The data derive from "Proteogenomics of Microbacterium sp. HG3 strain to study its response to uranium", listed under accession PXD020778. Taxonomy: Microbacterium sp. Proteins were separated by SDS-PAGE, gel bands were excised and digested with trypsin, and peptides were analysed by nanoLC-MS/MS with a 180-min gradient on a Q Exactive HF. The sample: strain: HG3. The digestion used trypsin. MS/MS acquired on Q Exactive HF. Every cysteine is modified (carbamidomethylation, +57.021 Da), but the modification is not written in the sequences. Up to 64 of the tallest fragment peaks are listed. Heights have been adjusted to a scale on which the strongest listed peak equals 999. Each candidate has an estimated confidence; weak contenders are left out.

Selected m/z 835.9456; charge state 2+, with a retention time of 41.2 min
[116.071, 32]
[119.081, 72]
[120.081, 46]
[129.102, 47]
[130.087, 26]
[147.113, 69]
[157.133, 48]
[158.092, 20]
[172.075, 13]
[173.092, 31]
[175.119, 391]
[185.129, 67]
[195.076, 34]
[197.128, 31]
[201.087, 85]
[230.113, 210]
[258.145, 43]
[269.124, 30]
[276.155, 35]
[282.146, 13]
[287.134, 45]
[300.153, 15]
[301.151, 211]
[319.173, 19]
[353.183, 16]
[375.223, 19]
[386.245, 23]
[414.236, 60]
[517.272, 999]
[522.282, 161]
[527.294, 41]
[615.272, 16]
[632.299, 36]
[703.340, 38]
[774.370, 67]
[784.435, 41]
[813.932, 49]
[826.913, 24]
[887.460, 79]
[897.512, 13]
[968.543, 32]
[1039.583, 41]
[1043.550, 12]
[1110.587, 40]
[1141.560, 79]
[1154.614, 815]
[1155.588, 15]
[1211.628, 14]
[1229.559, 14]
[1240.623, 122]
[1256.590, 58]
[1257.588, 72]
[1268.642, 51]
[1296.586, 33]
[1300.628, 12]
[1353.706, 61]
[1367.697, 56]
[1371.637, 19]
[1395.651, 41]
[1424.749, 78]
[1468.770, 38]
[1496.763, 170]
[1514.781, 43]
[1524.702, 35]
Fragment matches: y_1 (175.119), y_5 (517.272), y_6 (632.299), y_7 (703.340), y_8 (774.370), y_9 (887.460), y_10 (1043.550), y_10^2+ (522.282), b_2 (230.113), b_3 (301.151), b_4 (414.236), b_7 (784.435), b_8 (897.512), b_9 (968.543), b_10 (1039.583), b_11 (1154.614), b_12 (1211.628), b_13 (1268.642), b_15 (1496.763), y_1-NH3 (158.092), y_2-NH3 (287.134), y_6-NH3 (615.272), y_11-NH3 (1141.560), y_12-NH3 (1240.623), y_13-NH3 (1353.706), y_14-NH3 (1424.749), a_15 (1468.770), AI-CO internal (157.133), AI internal (185.129)
First choice: TQAIVDRLAADGGVER
P(correct): 99%
Modified residues: none; Molecular formula: C69H119N23O25; Calculated monoisotopic mass: 1669.8747 Da; Precursor error: +1.1 ppm; Matched intensity: 76%; Cleavages seen: 12 of 15; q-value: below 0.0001; Observed mass: 1669.877 Da; Order not shown by the fragments: T1-Q2, V5-D6, V14-E15